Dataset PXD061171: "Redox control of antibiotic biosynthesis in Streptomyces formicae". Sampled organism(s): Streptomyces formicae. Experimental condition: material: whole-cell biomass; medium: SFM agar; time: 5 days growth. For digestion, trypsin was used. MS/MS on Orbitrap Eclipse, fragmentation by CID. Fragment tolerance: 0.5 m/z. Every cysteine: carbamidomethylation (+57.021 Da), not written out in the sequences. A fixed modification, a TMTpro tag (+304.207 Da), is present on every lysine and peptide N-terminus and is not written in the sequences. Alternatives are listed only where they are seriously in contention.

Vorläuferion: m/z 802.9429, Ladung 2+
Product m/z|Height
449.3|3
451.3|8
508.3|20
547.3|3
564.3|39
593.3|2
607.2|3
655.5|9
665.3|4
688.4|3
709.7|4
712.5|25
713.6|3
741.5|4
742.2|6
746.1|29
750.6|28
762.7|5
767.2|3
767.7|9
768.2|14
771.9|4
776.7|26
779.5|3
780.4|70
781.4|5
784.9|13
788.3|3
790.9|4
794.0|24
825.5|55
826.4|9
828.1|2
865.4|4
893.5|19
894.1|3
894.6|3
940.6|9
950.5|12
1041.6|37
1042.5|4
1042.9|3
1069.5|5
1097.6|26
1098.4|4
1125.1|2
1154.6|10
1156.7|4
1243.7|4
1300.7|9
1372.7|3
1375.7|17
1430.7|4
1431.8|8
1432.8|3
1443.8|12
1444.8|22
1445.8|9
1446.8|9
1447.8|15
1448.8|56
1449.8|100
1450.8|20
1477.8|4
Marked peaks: 780.4 b(5); 825.5 y(5); 564.3 b(3); 1041.6 y(7); 1097.6 b(8); 712.5 y(4); 794.0 parent-H2O++; 508.3 y(2); 893.5 b(6); 950.5 b(7); 1154.6 b(9); 940.6 y(6); 826.4 y(5) isotope; 655.5 y(3); 451.3 y(1); 1069.5 a(8); 781.4 b(5) isotope; 1042.5 y(7) isotope; 665.3 b(4); 1156.7 y(8); 1098.4 b(8) isotope; 1243.7 y(9); 865.4 a(6); 713.6 y(4) isotope; 547.3 b(3)-NH3; 449.3 b(2)
Likeliest peptide: GSDTDLGFGK
Match confidence: very strong, 99%
Modifications: only the fixed ones; Elemental formula: C58[13C]14H115N13[15N]4O23; Error: +0.6 ppm; Share of listed intensity explained: 47%; Protein match: Penicillin amidase (KY5_7669c, A0A291QME1); Position in protein: 392-401